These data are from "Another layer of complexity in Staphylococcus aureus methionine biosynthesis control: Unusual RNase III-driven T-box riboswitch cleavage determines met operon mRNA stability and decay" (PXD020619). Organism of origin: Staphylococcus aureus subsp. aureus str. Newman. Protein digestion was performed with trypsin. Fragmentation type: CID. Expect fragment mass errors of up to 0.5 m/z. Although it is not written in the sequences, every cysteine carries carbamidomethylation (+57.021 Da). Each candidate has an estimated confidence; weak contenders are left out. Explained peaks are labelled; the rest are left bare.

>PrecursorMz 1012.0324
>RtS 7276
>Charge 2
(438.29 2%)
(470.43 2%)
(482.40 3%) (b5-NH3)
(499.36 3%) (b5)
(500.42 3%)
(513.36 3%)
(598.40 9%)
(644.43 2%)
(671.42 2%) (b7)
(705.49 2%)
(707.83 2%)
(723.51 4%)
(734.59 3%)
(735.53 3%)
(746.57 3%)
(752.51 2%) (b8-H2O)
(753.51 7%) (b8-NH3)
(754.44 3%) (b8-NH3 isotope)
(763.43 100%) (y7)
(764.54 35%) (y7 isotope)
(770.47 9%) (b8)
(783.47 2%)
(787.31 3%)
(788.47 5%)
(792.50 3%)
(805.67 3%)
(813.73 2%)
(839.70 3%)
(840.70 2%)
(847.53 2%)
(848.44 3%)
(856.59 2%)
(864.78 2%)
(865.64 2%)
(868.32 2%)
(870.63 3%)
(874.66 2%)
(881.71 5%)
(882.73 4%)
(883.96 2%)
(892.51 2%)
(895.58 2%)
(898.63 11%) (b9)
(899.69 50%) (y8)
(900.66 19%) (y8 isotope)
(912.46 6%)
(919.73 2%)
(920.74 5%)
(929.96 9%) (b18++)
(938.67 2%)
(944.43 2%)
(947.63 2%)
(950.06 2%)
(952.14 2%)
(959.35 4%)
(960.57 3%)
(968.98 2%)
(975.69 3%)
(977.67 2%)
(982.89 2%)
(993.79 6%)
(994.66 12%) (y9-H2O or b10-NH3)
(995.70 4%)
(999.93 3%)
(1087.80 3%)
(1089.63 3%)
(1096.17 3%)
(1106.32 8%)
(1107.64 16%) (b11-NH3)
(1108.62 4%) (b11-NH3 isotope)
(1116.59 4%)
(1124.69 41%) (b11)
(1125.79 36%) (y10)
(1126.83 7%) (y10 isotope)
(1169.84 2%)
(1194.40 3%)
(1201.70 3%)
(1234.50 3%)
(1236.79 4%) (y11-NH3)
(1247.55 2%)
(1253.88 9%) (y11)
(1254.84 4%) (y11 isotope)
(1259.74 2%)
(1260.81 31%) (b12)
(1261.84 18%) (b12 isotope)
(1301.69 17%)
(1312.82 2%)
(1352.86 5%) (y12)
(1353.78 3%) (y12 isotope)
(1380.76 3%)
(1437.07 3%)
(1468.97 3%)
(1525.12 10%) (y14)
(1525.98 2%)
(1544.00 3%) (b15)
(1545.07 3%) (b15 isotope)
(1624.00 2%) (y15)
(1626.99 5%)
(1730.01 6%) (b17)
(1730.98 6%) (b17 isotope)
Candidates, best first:
1. DAVNVGDVQILK(+8.01)PGESVQF (prob. 99%)
Precursor mass error: -0.5 ppm; Backbone bonds with an ion: 10 of 18; Source protein: UPF0173 metal-dependent hydrolase NWMN_1601 (NWMN_1601, A6QHP1); Location: 211-229; Protein's organism: Staphylococcus aureus; Residues whose order the peaks leave open: D1-N4, G6-D7, P13-E15, S16-V17